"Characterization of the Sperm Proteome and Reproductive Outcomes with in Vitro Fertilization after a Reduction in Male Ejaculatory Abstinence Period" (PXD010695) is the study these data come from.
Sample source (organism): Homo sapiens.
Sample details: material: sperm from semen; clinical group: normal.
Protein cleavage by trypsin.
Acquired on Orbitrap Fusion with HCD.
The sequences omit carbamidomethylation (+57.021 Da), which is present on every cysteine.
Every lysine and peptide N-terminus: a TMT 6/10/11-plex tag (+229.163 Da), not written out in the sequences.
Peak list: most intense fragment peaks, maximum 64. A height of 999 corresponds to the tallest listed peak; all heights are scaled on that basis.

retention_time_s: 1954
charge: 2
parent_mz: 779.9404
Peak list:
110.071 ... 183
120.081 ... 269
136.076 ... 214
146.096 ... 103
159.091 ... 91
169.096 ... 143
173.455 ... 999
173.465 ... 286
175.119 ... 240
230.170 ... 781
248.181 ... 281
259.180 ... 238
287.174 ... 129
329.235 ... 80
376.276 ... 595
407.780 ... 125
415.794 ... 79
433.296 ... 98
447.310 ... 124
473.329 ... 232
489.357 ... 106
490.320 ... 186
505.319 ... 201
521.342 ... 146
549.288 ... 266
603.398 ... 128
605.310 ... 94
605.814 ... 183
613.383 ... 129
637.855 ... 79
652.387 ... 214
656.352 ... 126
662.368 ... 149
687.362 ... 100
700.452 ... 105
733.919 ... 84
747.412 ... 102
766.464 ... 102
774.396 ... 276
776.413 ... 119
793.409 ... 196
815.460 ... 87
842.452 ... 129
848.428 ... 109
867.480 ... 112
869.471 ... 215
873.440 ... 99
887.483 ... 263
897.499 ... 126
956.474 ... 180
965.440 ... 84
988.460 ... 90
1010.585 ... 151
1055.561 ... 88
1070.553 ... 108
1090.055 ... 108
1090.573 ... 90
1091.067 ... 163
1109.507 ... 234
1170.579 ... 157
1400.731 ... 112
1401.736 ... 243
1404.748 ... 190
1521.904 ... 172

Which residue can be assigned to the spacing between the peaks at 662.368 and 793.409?
They sit 131.041 apart, and that matches methionine (M) (residue mass 131.040).

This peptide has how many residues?
Residues: 10.

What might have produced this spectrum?
GFDLMYIGGK - high, 99%

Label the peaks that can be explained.
376.276  y1 +K
433.296  y2 +G
490.320  y3 +G
603.398  y4 +I
766.464  y5 +Y
897.499  y6 +M
1010.585  y7 +L
549.288  b3 +GFD
662.368  b4 +L
793.409  b5 +M
956.474  b6 +Y
120.081  imm F
136.076  imm Y
230.170  cleaved tag
Probable second peptide in the scan: AWEASLPALSDTSQFEK, 3+, precursor 780.08. Ions: y2 505.319, y3 652.387, b4 687.362, b5 774.396, y5 867.480, b6 887.483, y8 1170.579